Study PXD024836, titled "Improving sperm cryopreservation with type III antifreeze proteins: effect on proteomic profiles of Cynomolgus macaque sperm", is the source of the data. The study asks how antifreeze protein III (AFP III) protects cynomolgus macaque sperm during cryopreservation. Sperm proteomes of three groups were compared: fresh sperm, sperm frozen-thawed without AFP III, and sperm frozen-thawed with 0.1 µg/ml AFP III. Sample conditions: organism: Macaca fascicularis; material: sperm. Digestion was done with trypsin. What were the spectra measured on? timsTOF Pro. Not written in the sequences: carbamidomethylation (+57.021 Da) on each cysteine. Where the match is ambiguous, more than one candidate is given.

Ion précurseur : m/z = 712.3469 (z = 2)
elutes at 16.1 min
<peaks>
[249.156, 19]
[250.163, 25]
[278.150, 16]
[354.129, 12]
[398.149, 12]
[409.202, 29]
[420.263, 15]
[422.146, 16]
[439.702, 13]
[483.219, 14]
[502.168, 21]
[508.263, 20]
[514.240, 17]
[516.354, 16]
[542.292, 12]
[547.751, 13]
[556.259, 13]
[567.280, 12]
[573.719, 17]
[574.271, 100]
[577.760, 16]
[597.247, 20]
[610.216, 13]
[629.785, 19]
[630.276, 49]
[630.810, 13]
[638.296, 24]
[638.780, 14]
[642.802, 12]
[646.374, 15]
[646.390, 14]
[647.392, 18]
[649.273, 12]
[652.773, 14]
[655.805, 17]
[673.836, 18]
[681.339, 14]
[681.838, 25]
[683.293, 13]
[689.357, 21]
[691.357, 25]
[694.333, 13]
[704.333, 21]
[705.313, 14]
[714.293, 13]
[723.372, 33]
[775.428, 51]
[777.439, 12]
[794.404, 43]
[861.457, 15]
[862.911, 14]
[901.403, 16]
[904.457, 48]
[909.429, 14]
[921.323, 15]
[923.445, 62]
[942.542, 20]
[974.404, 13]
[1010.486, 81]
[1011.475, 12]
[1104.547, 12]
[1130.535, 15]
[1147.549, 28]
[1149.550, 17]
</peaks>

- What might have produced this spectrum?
  1. LYHSEASSINFR - secure

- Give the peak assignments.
  a(2)	249.16
y(10) 2+	574.27
b(5)	630.28
y(11) 2+	655.81
y(6)	723.37
y(7)	794.40
y(8)	923.45
y(9)	1010.49
y(10)	1147.55